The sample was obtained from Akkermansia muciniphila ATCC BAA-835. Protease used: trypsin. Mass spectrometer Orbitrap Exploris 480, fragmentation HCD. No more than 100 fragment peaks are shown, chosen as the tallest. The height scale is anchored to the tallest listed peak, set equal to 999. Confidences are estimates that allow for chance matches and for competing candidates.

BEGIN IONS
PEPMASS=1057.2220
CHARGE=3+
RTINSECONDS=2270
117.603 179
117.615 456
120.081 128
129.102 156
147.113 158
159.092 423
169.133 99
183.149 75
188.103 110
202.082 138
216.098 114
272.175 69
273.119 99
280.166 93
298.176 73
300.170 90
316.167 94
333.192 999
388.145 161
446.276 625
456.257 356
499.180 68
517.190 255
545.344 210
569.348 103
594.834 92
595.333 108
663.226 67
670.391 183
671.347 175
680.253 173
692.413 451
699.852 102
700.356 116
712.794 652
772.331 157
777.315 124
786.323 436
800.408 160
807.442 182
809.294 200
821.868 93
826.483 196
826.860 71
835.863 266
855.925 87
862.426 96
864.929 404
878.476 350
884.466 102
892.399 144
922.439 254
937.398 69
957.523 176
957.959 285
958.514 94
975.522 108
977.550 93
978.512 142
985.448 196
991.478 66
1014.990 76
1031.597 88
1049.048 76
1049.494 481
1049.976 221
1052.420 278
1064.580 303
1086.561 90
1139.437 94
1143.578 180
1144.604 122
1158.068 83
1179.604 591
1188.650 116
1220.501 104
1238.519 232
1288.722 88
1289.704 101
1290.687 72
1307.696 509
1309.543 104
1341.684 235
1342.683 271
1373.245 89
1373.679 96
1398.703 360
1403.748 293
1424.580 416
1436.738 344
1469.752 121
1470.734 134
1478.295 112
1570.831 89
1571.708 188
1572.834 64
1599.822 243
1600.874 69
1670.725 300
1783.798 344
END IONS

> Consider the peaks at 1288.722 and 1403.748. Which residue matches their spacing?
Here the gap is 115.026, a match for aspartate (D) with its residue mass of 115.027.

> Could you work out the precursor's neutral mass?
3168.644 Da, which is the difference m/z − 1.00728 multiplied by 3.

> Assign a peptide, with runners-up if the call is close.
NTPLPVRGPVWADPVTAGPTGEMGVTLPSPR
Conf.: near certain, 99%

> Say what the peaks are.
{"y2 +PR": 272.18, "y4 +PS": 456.26, "y5 +L": 569.35, "y6 +T": 670.39, "y8 +GV": 826.48, "y9 +M": 957.52, "y10 +E": 1086.56, "y11 +G": 1143.58, "y13 +PT": 1341.68, "y13²⁺": 671.35, "y14 +G": 1398.70, "y14²⁺": 699.85, "y15 +A": 1469.75, "b2 +NT": 216.10, "b10": 1031.60, "b12 +WA": 1288.72, "b13 +D": 1403.75, "a2": 188.10, "Imm-W": 159.09, "y14²⁺ M+1": 700.36, "y13 M+1": 1342.68}

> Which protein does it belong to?
TonB C-terminal domain-containing protein (Amuc_0285, B2UMS1), residues 84 to 114.